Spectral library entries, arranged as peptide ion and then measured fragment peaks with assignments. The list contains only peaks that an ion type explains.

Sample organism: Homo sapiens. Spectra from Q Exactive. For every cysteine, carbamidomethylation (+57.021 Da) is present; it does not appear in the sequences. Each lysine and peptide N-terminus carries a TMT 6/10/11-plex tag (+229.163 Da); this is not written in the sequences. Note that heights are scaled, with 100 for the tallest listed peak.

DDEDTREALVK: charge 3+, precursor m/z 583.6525
102.055 20 Imm-E
112.087 5 Imm-R-17
230.171 93 whole tag
345.196 23 b1
376.276 100 y1
460.225 37 b2
475.344 26 y2
523.333 34 y7^2
561.274 3 a3
588.430 10 y3
589.267 15 b3
659.466 10 y4
704.294 94 b4
788.507 11 y5
How sure: very strong